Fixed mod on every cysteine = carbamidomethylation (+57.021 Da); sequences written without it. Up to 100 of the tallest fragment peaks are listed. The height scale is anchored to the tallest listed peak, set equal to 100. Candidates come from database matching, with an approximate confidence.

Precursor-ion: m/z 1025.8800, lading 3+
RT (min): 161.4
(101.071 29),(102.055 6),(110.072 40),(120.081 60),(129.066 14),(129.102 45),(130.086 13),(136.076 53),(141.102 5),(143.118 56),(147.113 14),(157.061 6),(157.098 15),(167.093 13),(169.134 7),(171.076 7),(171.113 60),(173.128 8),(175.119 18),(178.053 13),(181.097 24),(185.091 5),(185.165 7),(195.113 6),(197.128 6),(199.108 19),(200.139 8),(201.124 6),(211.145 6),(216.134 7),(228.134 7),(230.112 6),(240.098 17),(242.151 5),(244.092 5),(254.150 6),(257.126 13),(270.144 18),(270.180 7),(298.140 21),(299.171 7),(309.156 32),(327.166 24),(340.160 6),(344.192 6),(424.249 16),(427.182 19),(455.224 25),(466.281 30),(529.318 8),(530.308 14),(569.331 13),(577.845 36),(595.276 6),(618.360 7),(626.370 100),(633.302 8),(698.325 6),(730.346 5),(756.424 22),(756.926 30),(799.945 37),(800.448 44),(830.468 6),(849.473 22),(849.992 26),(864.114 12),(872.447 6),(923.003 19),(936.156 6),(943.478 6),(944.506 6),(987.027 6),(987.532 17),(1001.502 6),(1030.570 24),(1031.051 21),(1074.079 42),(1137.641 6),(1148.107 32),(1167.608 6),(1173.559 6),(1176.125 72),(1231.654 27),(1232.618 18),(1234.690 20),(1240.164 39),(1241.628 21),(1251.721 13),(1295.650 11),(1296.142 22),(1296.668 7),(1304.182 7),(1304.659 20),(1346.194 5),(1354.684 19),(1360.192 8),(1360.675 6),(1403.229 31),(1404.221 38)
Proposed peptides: {"VGLPTQQGFSSQFVSPYPPPLPQRPPPR isolated at M+1": "fairly high"}
Calculated monoisotopic mass: 3073.6138 Da
Intensity explained: 69%
Protein: Vacuolar protein sorting-associated protein 37B (VPS37B, Q9H9H4)
Species: Homo sapiens
Observed mass: 3074.618 Da (M+1 peak)
Order not fixed by the main ion series: V1-G2, G8-F9, P16-Y17, P20-L21, P22-R24
Explained peaks:
imm(Q)	101.07
imm(F)	120.08
a2	129.10
imm(Y)	136.08
internal-GL-CO	143.12
b2	157.10
internal-GL	171.11
y1	175.12
internal-PT-H2O	181.10
internal-SP	185.09
internal-PP	195.11
internal-PT	199.11
internal-LP	211.15
internal-TQ	230.11
internal-QQ	257.13
b3	270.18
internal-PTQ-H2O	309.16
internal-PTQ	327.17
y7++	424.25
internal-PTQQ	455.22
y4	466.28
y9++	529.32
y10-NH3++	569.33
y10++	577.85
y11++	626.37
y13++	756.42
y13++ isotope	756.93
y14++	799.95
y14++ isotope	800.45
y7-NH3	830.47
y15++	849.47
y16++	923.00
y17++	987.03
y17++ isotope	987.53
y18++	1030.57
y19++	1074.08
y10-NH3	1137.64
y21-NH3++	1167.61
y21++	1176.13
y22-NH3++	1231.65
y11-NH3	1234.69
y22++	1240.16
y11	1251.72
y23-NH3++	1295.65
y23-NH3++ isotope	1296.14
b24-NH3++	1296.67
y23++	1304.18
y24-NH3++	1346.19
y24++	1354.68
b13-NH3	1360.68
y25++	1403.23

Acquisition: Taxonomy: Homo sapiens. Recorded for this sample: material: peripheral blood mononuclear cells; treatment: inflammatory stimulation; extract: cytoplasmic protein fraction; method: Q Exactive, shotgun LC-MS/MS. The protease used was trypsin. For these spectra the fragmentation method was HCD.